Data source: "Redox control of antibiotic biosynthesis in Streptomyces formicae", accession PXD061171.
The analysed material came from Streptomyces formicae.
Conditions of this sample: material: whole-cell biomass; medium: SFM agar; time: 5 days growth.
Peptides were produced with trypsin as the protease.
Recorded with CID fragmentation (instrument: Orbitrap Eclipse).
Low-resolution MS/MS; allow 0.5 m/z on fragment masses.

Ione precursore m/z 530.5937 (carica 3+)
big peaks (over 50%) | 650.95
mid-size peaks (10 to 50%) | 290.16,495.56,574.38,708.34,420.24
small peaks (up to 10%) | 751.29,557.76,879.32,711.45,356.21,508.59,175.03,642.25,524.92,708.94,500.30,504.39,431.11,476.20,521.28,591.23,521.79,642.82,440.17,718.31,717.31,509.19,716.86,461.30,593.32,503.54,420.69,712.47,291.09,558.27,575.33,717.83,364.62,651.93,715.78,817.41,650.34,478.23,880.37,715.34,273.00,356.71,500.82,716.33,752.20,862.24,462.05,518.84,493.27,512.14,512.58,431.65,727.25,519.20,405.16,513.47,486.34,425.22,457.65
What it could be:
* (tmtpro)-GVLHQC(cam)DADDR	99%
Molecular formula: C58[13C]7H105N19[15N]2O23S
Theoretical neutral mass: 1588.7588 Da
Error: +0.3 ppm
Intensity explained: 68%
Backbone bonds with an ion: 9 of 10
From protein: Methyltransferase domain-containing protein (KY5_6798, A0A291QJY1)
Taxon: Streptomyces formicae
Measured neutral mass: 1588.759 Da
Stretches of unproven order: G1-V2
Ions assigned: 175.03 y1; 290.16 y2; 476.20 y4; 591.23 y5; 751.29 y6; 879.32 y7; 440.17 y7^2; 508.59 y8^2; 461.30 b2; 574.38 b3; 711.45 b4; 356.21 b4^2; 420.24 b5^2; 557.76 b7^2; 593.32 b8^2; 650.95 b9^2; 708.34 b10^2; 575.33 b3 iso1; 712.47 b4 iso1; 752.20 y6 iso1; 880.37 y7 iso1